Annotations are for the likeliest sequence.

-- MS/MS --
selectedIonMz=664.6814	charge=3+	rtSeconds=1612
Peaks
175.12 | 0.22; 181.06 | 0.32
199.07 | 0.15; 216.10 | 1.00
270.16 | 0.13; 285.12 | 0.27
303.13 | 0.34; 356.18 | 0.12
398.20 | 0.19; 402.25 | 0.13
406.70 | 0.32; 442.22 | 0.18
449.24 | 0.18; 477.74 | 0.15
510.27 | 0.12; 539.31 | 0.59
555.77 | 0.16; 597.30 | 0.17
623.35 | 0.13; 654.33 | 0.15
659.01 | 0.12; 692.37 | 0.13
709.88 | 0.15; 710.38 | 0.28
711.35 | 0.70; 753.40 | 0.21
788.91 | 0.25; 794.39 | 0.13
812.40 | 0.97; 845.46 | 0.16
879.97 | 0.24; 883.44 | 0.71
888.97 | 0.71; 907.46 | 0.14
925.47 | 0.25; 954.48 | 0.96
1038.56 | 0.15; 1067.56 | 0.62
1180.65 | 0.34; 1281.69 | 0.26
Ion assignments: y1 at 175.12, y3 at 402.25, y4 at 539.31, y4(2+) at 270.16, y5 at 654.33, y8 at 883.44, y8(2+) at 442.22, y9 at 954.48, y9(2+) at 477.74, y10 at 1067.56, y13(2+) at 709.88, y14(2+) at 753.40, y15(2+) at 788.91, y16(2+) at 845.46, y17(2+) at 888.97, b2 at 216.10, b3 at 303.13, b8(2+) at 406.70, b9 at 925.47, b10 at 1038.56, b12 at 1180.65, b13 at 1281.69, y17-H2O(2+) at 879.97, b2-NH3 at 199.07, b3-H2O at 285.12, b4-H2O at 398.20, b8-H2O at 794.39, b9-H2O at 907.46, parent-NH3(3+) at 659.01
Possible identities:
#1 SQSLASHTIIAATGDHNIR, almost certain, 99%
Cleavages seen: 15 of 18 | Protein: Sulfatase-like hydrolase/transferase (GPY51_14875, A0A6L9JQS8) | Residues: 509-527 | Taxon: Photorhabdus laumondii | Precursor neutral mass: 1991.022 Da

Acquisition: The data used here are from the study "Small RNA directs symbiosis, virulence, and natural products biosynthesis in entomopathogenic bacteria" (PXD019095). The specimen is from Photorhabdus laumondii. Enzymatic digestion was performed using trypsin. Measurements were performed with Q Exactive as the instrument.